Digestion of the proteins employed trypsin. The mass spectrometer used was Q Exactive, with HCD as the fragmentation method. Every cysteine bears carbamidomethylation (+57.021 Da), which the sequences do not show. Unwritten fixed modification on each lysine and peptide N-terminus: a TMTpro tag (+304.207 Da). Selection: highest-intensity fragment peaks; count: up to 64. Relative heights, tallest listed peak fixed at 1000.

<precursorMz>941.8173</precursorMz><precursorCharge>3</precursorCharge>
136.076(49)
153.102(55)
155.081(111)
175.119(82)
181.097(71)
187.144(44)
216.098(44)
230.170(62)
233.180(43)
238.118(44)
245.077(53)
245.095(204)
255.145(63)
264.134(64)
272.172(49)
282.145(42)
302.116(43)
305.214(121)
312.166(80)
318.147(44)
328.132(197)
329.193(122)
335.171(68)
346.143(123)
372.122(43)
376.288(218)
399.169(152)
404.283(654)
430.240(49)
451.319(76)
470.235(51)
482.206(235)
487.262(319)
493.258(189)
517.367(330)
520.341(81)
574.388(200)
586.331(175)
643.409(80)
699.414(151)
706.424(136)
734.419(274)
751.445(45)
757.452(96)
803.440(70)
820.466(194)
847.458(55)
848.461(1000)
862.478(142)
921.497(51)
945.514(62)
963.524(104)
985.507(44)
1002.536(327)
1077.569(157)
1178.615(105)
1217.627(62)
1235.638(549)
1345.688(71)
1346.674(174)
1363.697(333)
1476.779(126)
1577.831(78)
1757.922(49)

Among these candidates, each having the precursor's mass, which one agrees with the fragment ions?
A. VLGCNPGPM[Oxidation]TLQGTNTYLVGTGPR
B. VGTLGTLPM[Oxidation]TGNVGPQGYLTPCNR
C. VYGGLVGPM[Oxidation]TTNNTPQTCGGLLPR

A, which is VLGCNPGPM[Oxidation]TLQGTNTYLVGTGPR. Tally of matched b and y ions: 22 for A, 2 for B and 3 for C.

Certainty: 0.99
Labelled peaks: 136.08 immonium Y, 155.08 internal-PG, 175.12 y1, 216.10 internal-TN, 245.10 internal-PM[Oxidation], 255.15 y2-17, 272.17 y2, 302.12 internal-GPM[Oxidation], 305.21 intact tag, 312.17 y3-17, 328.13 internal-PM[Oxidation]T-18, 329.19 y3, 346.14 internal-PM[Oxidation]T, 376.29 a1, 399.17 internal-PGPM[Oxidation], 404.28 b1, 430.24 y4, 470.24 y5-17, 487.26 y5, 517.37 b2, 574.39 b3, 586.33 y6, 699.41 y7, 706.42 a4, 734.42 b4, 820.47 a5, 848.46 b5, 862.48 y8, 945.51 b6, 963.52 y9, 985.51 b7-17, 1002.54 b7, 1077.57 y10, 1178.62 y11, 1217.63 y12-18, 1235.64 y12, 1345.69 y13-18, 1346.67 y13-17, 1363.70 y13, 1476.78 y14, 1577.83 y15, 1757.92 y17-64